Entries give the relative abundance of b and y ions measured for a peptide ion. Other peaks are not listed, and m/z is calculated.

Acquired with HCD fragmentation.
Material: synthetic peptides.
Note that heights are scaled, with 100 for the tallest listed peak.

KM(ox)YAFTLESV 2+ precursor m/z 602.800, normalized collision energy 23
mz 1000.481 abund 100 (b8),
mz 205.118 abund 86 (y2),
mz 871.438 abund 57 (b7),
mz 500.744 abund 33 (b8²⁺),
mz 758.354 abund 33 (b6),
mz 544.260 abund 23 (b9²⁺),
mz 657.307 abund 22 (b5),
mz 1087.513 abund 16 (b9),
mz 334.161 abund 14 (y3),
mz 118.086 abund 13 (y1),
mz 436.223 abund 12 (b7²⁺),
mz 510.238 abund 9 (b4),
mz 548.293 abund 6 (y5),
mz 447.245 abund 5 (y4),
mz 276.138 abund 3 (b2),
mz 379.681 abund 3 (b6²⁺),
mz 439.201 abund 3 (b3),
mz 695.361 abund 3 (y6)

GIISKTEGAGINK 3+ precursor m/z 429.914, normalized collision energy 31
mz 789.410 abund 100 (y8),
mz 559.320 abund 95 (y6),
mz 502.772 abund 83 (y10²⁺),
mz 216.134 abund 57 (y4²⁺),
mz 171.113 abund 47 (b2),
mz 459.256 abund 45 (y9²⁺),
mz 261.156 abund 39 (y2),
mz 688.362 abund 34 (y7),
mz 147.113 abund 23 (y1),
mz 431.261 abund 20 (y4),
mz 1004.537 abund 18 (y10),
mz 917.505 abund 15 (y9),
mz 502.298 abund 6 (y5),
mz 857.473 abund 5 (b9),
mz 514.293 abund 2 (b11²⁺),
mz 571.314 abund 2 (b12²⁺)

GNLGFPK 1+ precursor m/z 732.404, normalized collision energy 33
mz 244.166 abund 100 (y2),
mz 342.177 abund 23 (b4),
mz 172.072 abund 12 (b2),
mz 391.234 abund 12 (y3),
mz 147.113 abund 11 (y1),
mz 448.255 abund 10 (y4),
mz 489.246 abund 9 (b5),
mz 285.156 abund 8 (b3),
mz 561.340 abund 7 (y5)

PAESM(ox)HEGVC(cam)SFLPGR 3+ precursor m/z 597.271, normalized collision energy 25
mz 811.359 abund 100 (y14²⁺),
mz 846.877 abund 94 (y15²⁺),
mz 329.193 abund 79 (y3),
mz 836.408 abund 73 (y7),
mz 676.378 abund 66 (y6),
mz 477.703 abund 50 (b9²⁺),
mz 557.718 abund 48 (b10²⁺),
mz 992.498 abund 45 (y9),
mz 589.346 abund 41 (y5),
mz 442.277 abund 38 (y4),
mz 399.658 abund 37 (b7²⁺),
mz 428.169 abund 36 (b8²⁺),
mz 418.708 abund 29 (y7²⁺),
mz 601.234 abund 29 (b11²⁺),
mz 746.837 abund 29 (y13²⁺),
mz 169.097 abund 27 (b2),
mz 674.768 abund 22 (b12²⁺),
mz 954.399 abund 19 (b9),
mz 731.310 abund 15 (b13²⁺),
mz 335.137 abund 14 (b6²⁺),
mz 561.274 abund 14 (y10²⁺),
mz 629.803 abund 13 (y11²⁺),
mz 298.140 abund 11 (b3),
mz 669.266 abund 11 (b6),
mz 855.330 abund 9 (b8),
mz 175.119 abund 5 (y1),
mz 1121.541 abund 5 (y10),
mz 468.242 abund 4 (y8²⁺),
mz 935.477 abund 4 (y8),
mz 165.100 abund 3 (y3²⁺)

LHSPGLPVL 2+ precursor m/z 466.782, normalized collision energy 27
mz 605.341 abund 100 (b6),
mz 351.700 abund 49 (b7²⁺),
mz 328.223 abund 24 (y3),
mz 132.102 abund 19 (y1),
mz 801.462 abund 19 (b8),
mz 251.150 abund 7 (b2),
mz 338.182 abund 6 (b3),
mz 492.257 abund 6 (b5),
mz 231.170 abund 3 (y2),
mz 303.174 abund 3 (b6²⁺),
mz 401.235 abund 1 (b8²⁺),
mz 702.393 abund 1 (b7)